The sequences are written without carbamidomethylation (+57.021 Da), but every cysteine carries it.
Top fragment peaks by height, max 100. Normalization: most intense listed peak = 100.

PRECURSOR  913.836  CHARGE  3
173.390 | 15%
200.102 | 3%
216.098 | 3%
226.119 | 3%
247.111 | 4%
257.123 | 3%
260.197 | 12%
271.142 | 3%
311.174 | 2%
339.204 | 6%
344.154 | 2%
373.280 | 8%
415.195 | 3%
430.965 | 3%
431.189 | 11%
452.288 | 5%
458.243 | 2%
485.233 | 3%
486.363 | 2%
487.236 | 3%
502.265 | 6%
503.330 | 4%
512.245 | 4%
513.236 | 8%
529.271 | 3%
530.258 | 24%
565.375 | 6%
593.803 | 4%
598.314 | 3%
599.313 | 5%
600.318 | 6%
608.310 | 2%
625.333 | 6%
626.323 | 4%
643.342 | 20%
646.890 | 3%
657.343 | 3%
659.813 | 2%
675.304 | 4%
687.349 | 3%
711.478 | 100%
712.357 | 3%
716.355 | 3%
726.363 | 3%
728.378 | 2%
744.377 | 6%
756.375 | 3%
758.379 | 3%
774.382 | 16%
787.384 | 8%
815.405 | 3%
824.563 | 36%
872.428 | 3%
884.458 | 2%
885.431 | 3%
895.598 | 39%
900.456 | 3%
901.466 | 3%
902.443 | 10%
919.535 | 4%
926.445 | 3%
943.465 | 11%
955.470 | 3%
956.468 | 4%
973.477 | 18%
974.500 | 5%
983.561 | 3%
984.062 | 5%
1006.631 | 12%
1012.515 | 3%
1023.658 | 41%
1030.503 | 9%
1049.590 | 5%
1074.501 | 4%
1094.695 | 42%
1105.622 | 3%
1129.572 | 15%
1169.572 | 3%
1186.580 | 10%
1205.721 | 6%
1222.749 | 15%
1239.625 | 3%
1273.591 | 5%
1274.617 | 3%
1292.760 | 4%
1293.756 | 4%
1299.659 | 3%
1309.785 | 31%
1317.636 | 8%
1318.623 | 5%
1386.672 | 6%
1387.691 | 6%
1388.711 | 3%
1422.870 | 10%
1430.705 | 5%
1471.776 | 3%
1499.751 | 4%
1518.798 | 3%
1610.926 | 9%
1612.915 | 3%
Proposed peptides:
1) SSQQVLMQAGVGMLSQAQALPQLILK | high
Chemical formula: C119H207N33O36S2 | Explained intensity: 76% | Backbone bonds with an ion: 20 of 25 | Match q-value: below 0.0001 | Protein: Flagellin (hag, A0A0D8FYD3) | Position in protein: 249-274 | Protein's organism: Ferrimicrobium acidiphilum | Cleavage: one end was not made by the enzyme | Stretches of unproven order: S1-Q4, P21-Q22, L25-K26
Explained peaks:
200.102,int QA
216.098,int SQ
226.119,int PQ
257.123,int QQ
260.197,y2
271.142,int AQA
339.204,int LPQ
344.154,int SQQ
373.280,y3
415.195,int SQAQ
431.189,b4
452.288,int LPQL
486.363,y4
502.265,a5
512.245,b5-H2O
513.236,b5-NH3
530.258,b5
565.375,int PQLIL
625.333,b6-H2O
643.342,b6
646.890,y12-NH3(2+)
711.478,y6
756.375,b7-H2O
774.382,b7
824.563,y7
895.598,y8
902.443,b8
919.535,y18(2+)
955.470,b9-H2O
973.477,b9
983.561,y19(2+)
984.062,y19(2+) isotope
1006.631,y9-NH3
1023.658,y9
1030.503,b10
1094.695,y10
1105.622,y21(2+)
1129.572,b11
1169.572,b12-NH3
1186.580,b12
1205.721,y11-NH3
1222.749,y11
1292.760,y12-NH3
1293.756,y12-NH3 isotope
1309.785,y12
1317.636,b13
1422.870,y13
1430.705,b14
1499.751,b15-H2O
1610.926,y15

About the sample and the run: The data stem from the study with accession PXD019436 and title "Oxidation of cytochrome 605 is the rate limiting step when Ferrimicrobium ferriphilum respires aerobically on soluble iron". The sample was sourced from Ferrimicrobium acidiphilum DSM 19497. Sample details: run type: fraction series; strain: DSM 19497; material: cells; fraction: basic reverse phase fraction 08. The digestion used trypsin. Fragment spectra were generated by HCD and measured on Orbitrap Fusion.